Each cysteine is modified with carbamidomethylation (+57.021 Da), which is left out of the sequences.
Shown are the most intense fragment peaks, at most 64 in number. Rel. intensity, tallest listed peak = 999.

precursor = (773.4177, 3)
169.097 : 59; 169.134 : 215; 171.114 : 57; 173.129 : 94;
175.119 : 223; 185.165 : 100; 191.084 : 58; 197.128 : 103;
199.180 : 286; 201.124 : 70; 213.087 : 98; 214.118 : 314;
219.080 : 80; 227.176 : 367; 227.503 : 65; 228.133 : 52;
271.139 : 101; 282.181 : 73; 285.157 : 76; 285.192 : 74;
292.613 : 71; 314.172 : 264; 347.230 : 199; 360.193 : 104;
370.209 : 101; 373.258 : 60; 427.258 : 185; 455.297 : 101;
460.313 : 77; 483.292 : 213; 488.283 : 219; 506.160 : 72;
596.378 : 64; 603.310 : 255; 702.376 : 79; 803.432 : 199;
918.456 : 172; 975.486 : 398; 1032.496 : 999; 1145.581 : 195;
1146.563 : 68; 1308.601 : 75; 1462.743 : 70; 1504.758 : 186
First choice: GGVVGIIFAPVYLGGDTVDDVVR
Conf.: 99%
Modifications: none | Monoisotopic mass: 2317.2318 Da | Error: -0.2 ppm | Explained intensity: 78% | Species: Myxococcus xanthus | Precursor neutral mass: 2317.231 Da
Assignments:
- 169.10: int AP
- 169.13: int PV-CO
- 171.11: int GI
- 173.13: int TV-CO
- 175.12: y1
- 197.13: int PV
- 199.18: int II-CO
- 201.12: int TV
- 214.12: b3
- 227.18: int II
- 228.13: int LGG
- 314.17: int DVV
- 360.19: int PVY
- 370.21: b5
- 373.26: y3
- 455.30: a6
- 483.29: b6
- 488.28: y4
- 596.38: b7
- 603.31: y5
- 702.38: y6
- 803.43: y7
- 918.46: y8
- 975.49: y9
- 1032.50: y10
- 1145.58: y11
- 1504.76: y14

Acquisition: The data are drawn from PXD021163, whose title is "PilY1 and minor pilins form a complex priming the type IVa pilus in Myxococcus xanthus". Species: Myxococcus xanthus DK 1622. Sample details: strain: DK1622 derivative. The protease here was trypsin. Analysis was carried out on Q Exactive.